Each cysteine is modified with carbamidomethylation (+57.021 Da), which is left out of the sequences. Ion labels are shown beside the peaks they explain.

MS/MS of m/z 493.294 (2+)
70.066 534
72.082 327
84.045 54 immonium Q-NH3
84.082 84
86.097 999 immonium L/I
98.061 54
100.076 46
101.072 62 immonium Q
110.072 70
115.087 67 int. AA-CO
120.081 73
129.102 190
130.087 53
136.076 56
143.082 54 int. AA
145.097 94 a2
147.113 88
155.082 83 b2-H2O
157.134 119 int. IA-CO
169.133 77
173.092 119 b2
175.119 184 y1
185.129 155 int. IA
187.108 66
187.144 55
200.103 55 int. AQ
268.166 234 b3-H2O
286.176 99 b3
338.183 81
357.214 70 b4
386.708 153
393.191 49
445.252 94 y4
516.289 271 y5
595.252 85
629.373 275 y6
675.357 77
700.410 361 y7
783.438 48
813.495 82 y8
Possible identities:
- ATIALAQAAR, 0.99
Chemical formula: C42H76N14O13 | Share of listed intensity explained: 61% | Bonds covered: 6 of 9 | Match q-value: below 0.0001 | Species: Myxococcus xanthus | Residues the ladder does not order: A1-T2, Q7-A9

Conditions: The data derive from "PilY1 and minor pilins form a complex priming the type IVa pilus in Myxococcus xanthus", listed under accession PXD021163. Sample origin: Myxococcus xanthus DK 1622. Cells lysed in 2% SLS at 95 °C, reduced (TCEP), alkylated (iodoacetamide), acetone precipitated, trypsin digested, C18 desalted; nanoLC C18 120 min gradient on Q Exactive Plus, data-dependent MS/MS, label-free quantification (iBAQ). Experimental condition: strain: DK1622 derivative. Enzyme used for proteolysis: trypsin.